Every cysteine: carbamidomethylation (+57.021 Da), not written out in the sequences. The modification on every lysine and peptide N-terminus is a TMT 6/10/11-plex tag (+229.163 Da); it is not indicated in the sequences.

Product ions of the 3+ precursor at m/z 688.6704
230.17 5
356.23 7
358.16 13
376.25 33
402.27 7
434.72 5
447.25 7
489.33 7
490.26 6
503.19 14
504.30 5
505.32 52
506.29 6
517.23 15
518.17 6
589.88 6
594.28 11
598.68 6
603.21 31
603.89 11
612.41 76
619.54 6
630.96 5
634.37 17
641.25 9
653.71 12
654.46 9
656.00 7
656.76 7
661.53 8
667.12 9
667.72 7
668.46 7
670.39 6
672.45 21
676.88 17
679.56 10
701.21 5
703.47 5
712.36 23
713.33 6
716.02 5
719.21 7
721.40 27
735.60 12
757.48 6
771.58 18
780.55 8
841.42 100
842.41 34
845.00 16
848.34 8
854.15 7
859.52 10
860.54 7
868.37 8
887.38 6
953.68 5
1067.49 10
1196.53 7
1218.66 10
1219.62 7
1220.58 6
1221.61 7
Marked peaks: 841.42 [b(5)]; 612.41 [y(8)^2+]; 505.32 [y(2)]; 842.41 [b(5) isotope]; 376.25 [y(1)]; 603.21 [y(8)-H2O^2+]; 721.40 [y(4)]; 712.36 [b(4) or y(10)^2+]; 672.45 [b(9)^2+]; 771.58 [b(11)-H2O^2+]; 634.37 [y(3)]; 676.88 [y(9)^2+]; 845.00 [b(12)^2+ or y(12)-H2O^2+]; 358.16 [b(1)]; 1067.49 [b(7)]; 641.25 [b(3)]; 780.55 [b(11)^2+]; 868.37 [y(5)]; 1196.53 [b(8)]; 506.29 [y(2) isotope]; 589.88 [b(8)-H2O^2+]; 598.68 [b(8)^2+]; 716.02 [b(10)^2+]; 434.72 [y(5)^2+]
Proposed peptide: QPWAEPEEM(+15.99)SEEK, 99%
Modifications: oxidation on M9; Mass error: -1.4 ppm; Share of listed intensity explained: 64%; Backbone bonds with an ion: 10 of 12; Species: Mus musculus; Stretches of unproven order: P2-W3, P6-E7

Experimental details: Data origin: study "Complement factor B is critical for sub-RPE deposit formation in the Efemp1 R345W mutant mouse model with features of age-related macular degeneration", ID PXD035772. Derived from Mus musculus. Protein digestion was performed with trypsin. Instrument and fragmentation method: Orbitrap Fusion Lumos, CID. Fragment masses are of low resolution, good to about 0.5 m/z.